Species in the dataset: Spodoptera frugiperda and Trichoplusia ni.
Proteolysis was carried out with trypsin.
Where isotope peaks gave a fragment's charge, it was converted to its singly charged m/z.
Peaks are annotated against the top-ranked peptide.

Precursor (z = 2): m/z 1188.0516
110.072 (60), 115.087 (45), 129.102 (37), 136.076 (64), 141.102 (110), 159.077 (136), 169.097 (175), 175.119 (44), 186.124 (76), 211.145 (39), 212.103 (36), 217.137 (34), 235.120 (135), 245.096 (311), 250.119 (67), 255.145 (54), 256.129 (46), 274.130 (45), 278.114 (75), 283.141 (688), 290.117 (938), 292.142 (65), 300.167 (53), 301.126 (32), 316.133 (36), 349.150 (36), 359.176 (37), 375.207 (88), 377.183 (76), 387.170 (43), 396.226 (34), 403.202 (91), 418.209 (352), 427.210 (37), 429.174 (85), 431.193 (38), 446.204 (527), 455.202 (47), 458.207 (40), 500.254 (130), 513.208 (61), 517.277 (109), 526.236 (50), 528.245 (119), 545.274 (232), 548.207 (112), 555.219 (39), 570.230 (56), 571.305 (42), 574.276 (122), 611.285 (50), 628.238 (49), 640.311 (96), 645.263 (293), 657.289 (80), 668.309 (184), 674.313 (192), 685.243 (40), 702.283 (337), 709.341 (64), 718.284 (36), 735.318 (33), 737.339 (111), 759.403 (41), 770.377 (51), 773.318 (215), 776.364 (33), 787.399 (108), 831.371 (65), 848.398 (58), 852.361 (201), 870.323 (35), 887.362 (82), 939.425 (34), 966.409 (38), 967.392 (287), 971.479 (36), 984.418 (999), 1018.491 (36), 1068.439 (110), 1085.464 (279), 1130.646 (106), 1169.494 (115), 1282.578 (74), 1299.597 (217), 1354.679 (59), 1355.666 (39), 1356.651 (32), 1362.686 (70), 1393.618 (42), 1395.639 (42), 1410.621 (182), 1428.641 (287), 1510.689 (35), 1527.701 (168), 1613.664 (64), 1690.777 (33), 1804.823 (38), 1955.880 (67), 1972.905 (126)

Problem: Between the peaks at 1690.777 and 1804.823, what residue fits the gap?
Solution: Between the peaks lies a gap of 114.046, matching asparagine (N), for which the residue mass is 114.043.

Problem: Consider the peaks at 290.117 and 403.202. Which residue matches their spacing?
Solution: The gap comes to 113.085. The residue that fits is leucine or isoleucine (L/I), residue mass 113.084.

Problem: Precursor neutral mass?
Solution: 2374.089 Da, the result of (m/z minus 1.00728) times 2.

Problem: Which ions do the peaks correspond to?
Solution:
- 548.207: y4
- 645.263: y5 +P
- 702.283: y6 +G
- 773.318: y7 +A
- 887.362: y8 +N
- 984.418: y9 +P
- 1085.464: y10 +T
- 1299.597: y12 +LT
- 1428.641: y13 +E
- 1527.701: y14 +V
- 1690.777: y15 +Y
- 1804.823: y16 +N
- 1972.905: y18 +PA
- 159.077: b2 +TG
- 290.117: b3 +M
- 403.202: b4 +L
- 500.254: b5 +P
- 848.398: b8 +ANY
- 628.238: y5-NH3
- 966.409: y9-H2O
- 967.392: y9-NH3
- 1068.439: y10-NH3
- 1169.494: y11-NH3
- 1282.578: y12-NH3
- 1410.621: y13-H2O
- 1510.689: y14-NH3
- 1955.880: y18-NH3
- 668.309: b7-NH3
- 831.371: b8-NH3
- 375.207: a4
- 141.102: int. PA-CO
- 169.097: int. PA
- 211.145: int. LP
- 212.103: int. PN
- 235.120: int. PH
- 250.119: int. NY-CO
- 278.114: int. NY
- 283.141: int. PAN
- 292.142: int. GPH
- 349.150: int. ANY
- 377.183: int. NYV
- 396.226: int. LPAN
- 446.204: int. PANY
- 455.202: int. GPHY
- 513.208: int. PHYD
- 545.274: int. PANYV
- 574.276: int. PNAGPH
- 674.313: int. PANYVE
- 110.072: immonium H
- 136.076: immonium Y

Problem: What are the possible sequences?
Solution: TGMLPANYVELTTPNAGPHYDN
Confidence in the match: 99%
Could also be: none

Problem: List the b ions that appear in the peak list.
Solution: b2, b3, b4, b5 and b8.

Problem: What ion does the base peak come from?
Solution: Assignment for m/z 984.418: y9, i.e. the last 9 residues (PNAGPHYDN), charge 1+.

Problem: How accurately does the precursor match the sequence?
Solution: From the calculated m/z, 1188.0523, an error of -0.6 ppm follows.